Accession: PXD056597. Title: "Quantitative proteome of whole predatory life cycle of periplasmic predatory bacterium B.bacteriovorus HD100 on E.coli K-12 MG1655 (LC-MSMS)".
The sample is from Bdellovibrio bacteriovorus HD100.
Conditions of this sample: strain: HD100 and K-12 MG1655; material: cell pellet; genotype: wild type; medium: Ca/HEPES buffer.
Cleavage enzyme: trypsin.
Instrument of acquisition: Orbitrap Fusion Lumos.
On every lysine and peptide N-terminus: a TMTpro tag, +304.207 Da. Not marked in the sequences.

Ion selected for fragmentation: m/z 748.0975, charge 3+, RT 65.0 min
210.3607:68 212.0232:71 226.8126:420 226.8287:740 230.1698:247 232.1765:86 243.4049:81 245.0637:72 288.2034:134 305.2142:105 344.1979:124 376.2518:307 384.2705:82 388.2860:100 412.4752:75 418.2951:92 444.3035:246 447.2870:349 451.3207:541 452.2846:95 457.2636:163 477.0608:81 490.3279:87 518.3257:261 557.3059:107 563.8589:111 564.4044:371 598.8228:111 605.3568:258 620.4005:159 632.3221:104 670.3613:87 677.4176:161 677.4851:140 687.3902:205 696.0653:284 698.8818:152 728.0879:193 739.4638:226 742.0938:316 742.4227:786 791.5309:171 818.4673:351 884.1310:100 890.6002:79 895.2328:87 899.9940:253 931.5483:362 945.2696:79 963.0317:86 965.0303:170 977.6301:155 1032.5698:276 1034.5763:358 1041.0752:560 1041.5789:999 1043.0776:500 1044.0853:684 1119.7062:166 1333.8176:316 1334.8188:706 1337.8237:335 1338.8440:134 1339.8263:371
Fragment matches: 444.30 [y3 +IRR]; 687.39 [y5 +QD]; 344.20 [y5++]; 632.32 [y10++]; 418.30 [b1 +I]; 490.33 [b3++ +KE]; 563.86 [b4++ +F]; 620.40 [b5++ +L]; 899.99 [b10++]; 1034.58 [b12++ +IR]; 670.36 [y5-NH3]; 742.09 [prec-H2O+++]; 742.42 [prec-NH3+++]; 305.21 [cleaved tag]
Suggested sequence: IKEFLSNDQDIRR
Match probability: 99%
Chemical formula: C86[13C]14H166N24[15N]4O29 | Theoretical neutral mass: 2241.2727 Da | Precursor error: -0.9 ppm | Bonds covered: 7 of 12 | From protein: Polyhydroxyalkanoic acid system protein (Bd3312, Q6MI58) | Location: 21-33 | Protein's organism: Bdellovibrio bacteriovorus | Neutral mass: 2241.271 Da
Likely also present: AAASVNILK (2+), giving 447.29 [b2]; 451.32 [y1]; 518.33 [b3]; 564.40 [y2]; 605.36 [b4]; 677.49 [y3]; 791.53 [y4]; 818.47 [b6]; 890.60 [y5]; 931.55 [b7]; 977.63 [y6]; 1119.71 [y8]